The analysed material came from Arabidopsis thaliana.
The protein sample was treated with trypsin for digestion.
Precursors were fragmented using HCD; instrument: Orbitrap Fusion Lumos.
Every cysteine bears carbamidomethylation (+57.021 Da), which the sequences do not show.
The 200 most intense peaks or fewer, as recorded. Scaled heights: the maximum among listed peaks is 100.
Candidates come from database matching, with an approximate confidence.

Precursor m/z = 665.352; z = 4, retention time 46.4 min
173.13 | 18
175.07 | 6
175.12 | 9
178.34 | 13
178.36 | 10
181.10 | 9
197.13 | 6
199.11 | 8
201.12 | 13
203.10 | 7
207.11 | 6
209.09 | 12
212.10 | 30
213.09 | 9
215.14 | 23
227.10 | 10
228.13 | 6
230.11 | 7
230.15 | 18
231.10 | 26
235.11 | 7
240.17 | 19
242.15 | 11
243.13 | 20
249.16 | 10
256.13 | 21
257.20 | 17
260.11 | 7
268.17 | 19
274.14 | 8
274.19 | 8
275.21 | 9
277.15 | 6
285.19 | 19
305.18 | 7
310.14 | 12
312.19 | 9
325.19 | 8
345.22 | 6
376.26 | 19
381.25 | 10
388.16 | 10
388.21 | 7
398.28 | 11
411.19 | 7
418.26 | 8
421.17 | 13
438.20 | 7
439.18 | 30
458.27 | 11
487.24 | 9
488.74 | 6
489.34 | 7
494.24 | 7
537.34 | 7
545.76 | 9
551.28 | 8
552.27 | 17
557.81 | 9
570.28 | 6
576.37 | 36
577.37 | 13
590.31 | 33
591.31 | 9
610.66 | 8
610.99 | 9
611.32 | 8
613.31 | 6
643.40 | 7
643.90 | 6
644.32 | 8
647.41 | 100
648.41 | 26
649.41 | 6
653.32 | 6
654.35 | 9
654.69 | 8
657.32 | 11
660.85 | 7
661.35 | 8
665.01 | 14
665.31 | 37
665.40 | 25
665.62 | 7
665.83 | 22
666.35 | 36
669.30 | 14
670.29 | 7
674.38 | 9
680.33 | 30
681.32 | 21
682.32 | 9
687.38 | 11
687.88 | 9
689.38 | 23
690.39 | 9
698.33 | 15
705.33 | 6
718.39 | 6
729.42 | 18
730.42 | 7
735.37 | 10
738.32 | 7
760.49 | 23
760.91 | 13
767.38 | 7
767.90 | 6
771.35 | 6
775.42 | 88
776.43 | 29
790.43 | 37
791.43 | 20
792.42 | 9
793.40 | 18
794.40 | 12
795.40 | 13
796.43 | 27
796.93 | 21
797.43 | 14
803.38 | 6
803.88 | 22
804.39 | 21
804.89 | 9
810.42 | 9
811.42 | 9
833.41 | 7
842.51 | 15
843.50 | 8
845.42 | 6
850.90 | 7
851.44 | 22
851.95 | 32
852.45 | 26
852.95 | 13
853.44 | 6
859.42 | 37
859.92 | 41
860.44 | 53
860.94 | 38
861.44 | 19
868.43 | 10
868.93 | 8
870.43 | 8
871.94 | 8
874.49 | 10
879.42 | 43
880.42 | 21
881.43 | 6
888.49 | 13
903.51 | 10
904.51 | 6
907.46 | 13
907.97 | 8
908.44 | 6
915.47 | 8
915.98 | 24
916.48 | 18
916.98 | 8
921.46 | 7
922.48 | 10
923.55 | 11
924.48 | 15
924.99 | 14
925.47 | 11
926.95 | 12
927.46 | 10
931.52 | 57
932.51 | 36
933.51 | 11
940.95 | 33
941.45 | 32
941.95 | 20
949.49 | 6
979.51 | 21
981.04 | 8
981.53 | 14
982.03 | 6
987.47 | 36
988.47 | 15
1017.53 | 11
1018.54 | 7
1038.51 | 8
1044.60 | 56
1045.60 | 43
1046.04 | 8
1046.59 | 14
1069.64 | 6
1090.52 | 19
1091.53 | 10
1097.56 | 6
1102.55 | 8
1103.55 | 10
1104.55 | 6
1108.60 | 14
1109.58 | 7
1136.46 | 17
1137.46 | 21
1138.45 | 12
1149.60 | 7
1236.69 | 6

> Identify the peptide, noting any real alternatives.
QPTELELQQAFHQGQYIASITKK
Match probability: 0.99

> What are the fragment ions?
209.09 -> b2-NH3; 257.20 -> y2-H2O; 275.21 -> y2; 310.14 -> b3-NH3; 376.26 -> y3; 438.20 -> b4-H2O; 439.18 -> b4-NH3; 489.34 -> y4; 551.28 -> b5-H2O; 552.27 -> b5-NH3; 576.37 -> y5; 577.37 -> y5 isotope; 647.41 -> y6; 648.41 -> y6 isotope; 649.41 -> y6 2nd isotope; 654.35 -> y17(3+); 654.69 -> y17(3+) isotope; 660.85 -> p-H2O(4+); 680.33 -> b6-H2O; 681.32 -> b6-NH3; 687.38 -> y12(2+); 687.88 -> y12(2+) isotope; 698.33 -> b6; 760.49 -> y7; 760.91 -> y13(2+); 767.38 -> b13-NH3(2+); 793.40 -> b7-H2O; 795.40 -> b14-H2O(2+); 796.43 -> y14(2+); 796.93 -> y14(2+) isotope; 797.43 -> y14(2+) 2nd isotope; 811.42 -> b7; 851.95 -> y15-NH3(2+); 852.45 -> y15-NH3(2+) isotope; 852.95 -> y15-NH3(2+) 2nd isotope; 859.42 -> b15-H2O(2+); 859.92 -> b15-H2O(2+) isotope; 868.43 -> b15(2+); 868.93 -> b15(2+) isotope; 915.47 -> y16-H2O(2+); 915.98 -> y16-NH3(2+); 916.48 -> y16-NH3(2+) isotope; 916.98 -> y16-NH3(2+) 2nd isotope; 921.46 -> b8-H2O; 923.55 -> y8; 924.48 -> y16(2+); 940.95 -> b16-H2O(2+); 941.45 -> b16-H2O(2+) isotope; 941.95 -> b16-H2O(2+) 2nd isotope; 981.04 -> y17(2+); 981.53 -> y17(2+) isotope; 982.03 -> y17(2+) 2nd isotope; 1236.69 -> y11

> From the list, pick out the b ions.
b6, b7 and b15.

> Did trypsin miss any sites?
1 in total, after K22.

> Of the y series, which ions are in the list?
y2, y3, y4, y5, y6, y7, y8, y11, y12, y13, y14, y16 and y17.